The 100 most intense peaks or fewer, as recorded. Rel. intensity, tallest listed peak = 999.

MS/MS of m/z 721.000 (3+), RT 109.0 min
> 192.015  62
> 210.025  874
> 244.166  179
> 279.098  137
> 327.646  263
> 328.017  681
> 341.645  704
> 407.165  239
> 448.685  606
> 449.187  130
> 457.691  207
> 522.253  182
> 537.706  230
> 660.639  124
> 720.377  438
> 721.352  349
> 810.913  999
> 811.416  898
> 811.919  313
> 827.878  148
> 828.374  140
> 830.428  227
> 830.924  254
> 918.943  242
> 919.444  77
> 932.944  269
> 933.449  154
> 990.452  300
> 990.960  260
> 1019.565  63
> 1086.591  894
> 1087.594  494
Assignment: GRGGGHC[Carbamidomethyl]MTC[Carbamidomethyl]PIVRDPINY selected as M+1 (prob. 60%); else GRGGGHC[Carbamidomethyl]MTC[Carbamidomethyl]PIVRDPIDY (prob. 30%)
Fragment matches (best match): 279.10 y2-NH3, 341.65 b7²⁺, 407.17 b8²⁺, 448.69 b9-H2O²⁺, 449.19 b9-H2O²⁺+i, 457.69 b9²⁺, 522.25 b6, 537.71 b10²⁺, 827.88 b15²⁺, 828.37 b15²⁺+i, 932.94 b17²⁺, 933.45 b17²⁺+i, 1086.59 y9, 1087.59 y9+i

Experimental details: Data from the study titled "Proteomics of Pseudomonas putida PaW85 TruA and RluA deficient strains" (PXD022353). The specimen is from Pseudomonas putida KT2440. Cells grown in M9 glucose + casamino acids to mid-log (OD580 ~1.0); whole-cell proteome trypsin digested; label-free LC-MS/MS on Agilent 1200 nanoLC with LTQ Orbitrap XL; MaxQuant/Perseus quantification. Sample conditions: strain: PaW85 (KT2440 isogenic); material: whole cells; genotype: rluA deletion; medium: M9 glucose + casamino acids; time: mid-log phase. Digestion protease: trypsin. Source instrument: LTQ Orbitrap XL.